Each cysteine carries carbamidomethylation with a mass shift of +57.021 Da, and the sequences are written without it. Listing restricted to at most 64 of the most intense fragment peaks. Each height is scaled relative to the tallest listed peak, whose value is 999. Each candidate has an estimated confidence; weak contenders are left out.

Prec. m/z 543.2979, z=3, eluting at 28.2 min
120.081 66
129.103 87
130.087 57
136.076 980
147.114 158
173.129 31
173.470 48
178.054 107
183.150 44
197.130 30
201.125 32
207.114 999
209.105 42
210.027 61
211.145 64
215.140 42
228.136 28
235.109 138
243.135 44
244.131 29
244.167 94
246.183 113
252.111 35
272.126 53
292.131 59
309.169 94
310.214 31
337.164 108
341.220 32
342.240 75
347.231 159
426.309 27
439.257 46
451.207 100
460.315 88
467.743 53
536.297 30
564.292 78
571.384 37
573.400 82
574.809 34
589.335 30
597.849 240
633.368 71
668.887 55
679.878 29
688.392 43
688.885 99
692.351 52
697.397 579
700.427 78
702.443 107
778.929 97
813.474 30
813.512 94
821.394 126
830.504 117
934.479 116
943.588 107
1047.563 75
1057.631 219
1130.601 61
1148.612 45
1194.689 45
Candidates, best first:
1. AYGAAHNLQELLTVK - 99%
Chemical formula: C73H118N20O22
Monoisotopic mass: 1626.8730 Da
Mass error: -0.7 ppm
Matched intensity: 73%
Bonds covered: 14 of 14
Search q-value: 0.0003
Taxon: Kuenenia stuttgartiensis
Measured neutral mass: 1626.872 Da
Identified fragments: y1-18 129.103 | y1-17 130.087 | Imm-Y 136.076 | y1 147.114 | TV-28 internal 173.129 | LT-18 internal 197.130 | TV internal 201.125 | a2 207.114 | AH internal 209.105 | LT internal 215.140 | NL internal 228.136 | b2 235.109 | EL internal 243.135 | y2 246.183 | HN internal 252.111 | b3 292.131 | GAAH internal 337.164 | y3 347.231 | y4 460.315 | y5 573.400 | y10-17^2+ 589.335 | y10^2+ 597.849 | y11^2+ 633.368 | y12^2+ 668.887 | y13-18^2+ 688.392 | y13-17^2+ 688.885 | y13^2+ 697.397 | y6 702.443 | y14^2+ 778.929 | y7-17 813.474 | y7 830.504 | y8 943.588 | y9 1057.631 | y10 1194.689

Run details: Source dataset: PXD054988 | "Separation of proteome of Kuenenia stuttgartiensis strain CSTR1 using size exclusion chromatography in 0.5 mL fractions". The biological material was derived from Candidatus Kuenenia stuttgartensis. Cell extract of the anammox bacterium Kuenenia stuttgartiensis strain CSTR1 was separated by size exclusion chromatography into 0.5 mL fractions. Each fraction and the crude extract were analysed by shotgun proteomics to map protein elution profiles. Recorded for this sample: run type: fraction series; strain: CSTR1; material: cell extract; extract: size exclusion fraction F3 (0.5 mL); fraction: F3. Protease: trypsin. Data were collected with HCD fragmentation on Orbitrap Fusion.